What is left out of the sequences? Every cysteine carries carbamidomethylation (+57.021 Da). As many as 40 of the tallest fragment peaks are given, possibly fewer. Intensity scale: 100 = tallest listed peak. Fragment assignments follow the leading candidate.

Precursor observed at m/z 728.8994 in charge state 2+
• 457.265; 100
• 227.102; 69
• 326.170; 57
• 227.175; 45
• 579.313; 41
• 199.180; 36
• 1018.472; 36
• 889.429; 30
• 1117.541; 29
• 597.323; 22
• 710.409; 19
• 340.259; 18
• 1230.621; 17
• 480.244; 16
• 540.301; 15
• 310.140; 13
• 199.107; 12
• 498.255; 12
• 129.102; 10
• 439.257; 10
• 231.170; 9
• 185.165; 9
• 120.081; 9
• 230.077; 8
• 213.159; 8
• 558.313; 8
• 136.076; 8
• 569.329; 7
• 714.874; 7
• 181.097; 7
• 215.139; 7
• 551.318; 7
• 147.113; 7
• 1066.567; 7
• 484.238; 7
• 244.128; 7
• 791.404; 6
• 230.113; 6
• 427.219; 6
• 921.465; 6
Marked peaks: 889.43: y8, 1018.47: y9 +E, 1117.54: y10 +V, 1230.62: y11 +I, 227.18: b2 +LI, 340.26: b3 +I, 199.18: a2
Peptide matches: {"LIIVEGCQRQGAI": "90%"}
Modified residues: only the fixed ones | Elemental formula: C62H109N19O19S | Calculated monoisotopic mass: 1455.7868 Da | Mass error: -1.7 ppm | Bonds covered: 4 of 12 | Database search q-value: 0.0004 | Measured neutral mass: 1455.784 Da

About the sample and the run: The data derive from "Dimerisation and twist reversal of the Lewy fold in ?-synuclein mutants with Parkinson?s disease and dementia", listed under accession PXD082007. Species: Homo sapiens. Sample conditions: material: brain; extract: sarkosyl-insoluble fraction; method: label-free LC-MS/MS, Q Exactive Plus. The digesting enzyme was trypsin. Fragment ions were generated by HCD.